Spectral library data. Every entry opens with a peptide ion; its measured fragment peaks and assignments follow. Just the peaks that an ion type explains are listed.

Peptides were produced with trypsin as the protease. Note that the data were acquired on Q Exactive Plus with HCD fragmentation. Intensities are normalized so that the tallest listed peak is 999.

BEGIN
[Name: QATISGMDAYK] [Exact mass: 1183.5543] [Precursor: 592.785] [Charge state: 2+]
129.102:999 [y1-H2O]
130.086:502 [y1-NH3]
136.076:734 [immonium Y]
147.113:612 [y1]
172.108:210 [a2]
182.093:294 [b2-H2O]
183.077:149 [b2-NH3]
200.103:224 [b2]
283.140:201 [b3-H2O]
284.122:77 [b3-NH3]
310.176:210 [y2]
381.214:178 [y3]
391.128:64 [int. SGMD]
496.242:65 [y4]
684.302:112 [y6]
771.332:261 [y7]
884.413:63 [y8]
985.468:61 [y9]
END
Match confidence: 99%

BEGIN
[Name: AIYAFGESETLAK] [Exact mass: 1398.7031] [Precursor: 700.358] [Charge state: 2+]
120.081:631 [immonium F]
129.102:507 [y1-H2O]
130.087:209 [y1-NH3]
136.076:999 [immonium Y]
147.113:259 [y1]
157.134:336 [a2]
185.128:216 [b2]
200.139:67 [y2-H2O]
201.124:86 [y2-NH3]
218.150:45 [y2]
348.191:106 [b3]
834.420:72 [y8]
981.484:55 [y9]
END
Match confidence: 99%